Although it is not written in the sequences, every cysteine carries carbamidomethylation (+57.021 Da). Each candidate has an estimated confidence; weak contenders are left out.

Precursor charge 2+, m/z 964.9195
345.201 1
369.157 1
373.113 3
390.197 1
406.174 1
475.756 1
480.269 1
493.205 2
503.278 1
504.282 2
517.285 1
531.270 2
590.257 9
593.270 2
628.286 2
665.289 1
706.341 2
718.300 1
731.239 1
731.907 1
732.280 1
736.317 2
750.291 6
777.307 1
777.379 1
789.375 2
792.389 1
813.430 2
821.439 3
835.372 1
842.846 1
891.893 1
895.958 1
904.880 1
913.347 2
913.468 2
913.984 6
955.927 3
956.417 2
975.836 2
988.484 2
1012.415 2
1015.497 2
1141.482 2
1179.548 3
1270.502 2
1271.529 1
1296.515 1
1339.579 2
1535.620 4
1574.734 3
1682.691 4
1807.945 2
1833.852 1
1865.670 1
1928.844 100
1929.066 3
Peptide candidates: {"FVFHQEQ[Deamidated]VYCPDCAK": "95%"}
Mods: deamidation on Q7
Elemental formula: C86H121N21O26S2
Matched intensity: 20%
Backbone bonds with an ion: 9 of 14
Measured neutral mass: 1927.824 Da
Stretches of unproven order: F1-V2, E6-Q7, D12-K15
Peak identities:
345.201 1 unknown
369.157 1 unknown
373.113 3 unknown
390.197 1 unknown
406.174 1 unknown
475.756 1 unknown
480.269 1 unknown
493.205 2 y4
503.278 1 a4
504.282 2 unknown
517.285 1 unknown
531.270 2 b4
590.257 9 y5
593.270 2 unknown
628.286 2 unknown
665.289 1 unknown
706.341 2 unknown
718.300 1 unknown
731.239 1 unknown
731.907 1 unknown
732.280 1 y6-H2O
736.317 2 unknown
750.291 6 y6
777.307 1 unknown
777.379 1 unknown
789.375 2 unknown
792.389 1 unknown
813.430 2 unknown
821.439 3 unknown
835.372 1 unknown
842.846 1 unknown
891.893 1 unknown
895.958 1 unknown
904.880 1 unknown
913.347 2 y7
913.468 2 unknown
913.984 6 unknown
955.927 3 unknown
956.417 2 p-NH3 2+
975.836 2 unknown
988.484 2 unknown
1012.415 2 y8
1015.497 2 unknown
1141.482 2 unknown
1179.548 3 b9
1270.502 2 y10
1271.529 1 unknown
1296.515 1 unknown
1339.579 2 b10
1535.620 4 y12
1574.734 3 unknown
1682.691 4 y13
1807.945 2 unknown
1833.852 1 unknown
1865.670 1 unknown
1928.844 100 unknown
1929.066 3 unknown

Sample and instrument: Sample from Homo sapiens. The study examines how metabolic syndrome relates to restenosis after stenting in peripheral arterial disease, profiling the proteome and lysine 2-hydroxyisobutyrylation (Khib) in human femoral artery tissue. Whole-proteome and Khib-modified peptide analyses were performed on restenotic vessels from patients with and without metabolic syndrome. Proteins were subjected to digestion with trypsin. Measurements were performed with timsTOF Pro as the instrument. Note that fragments of known charge are reported as if singly charged.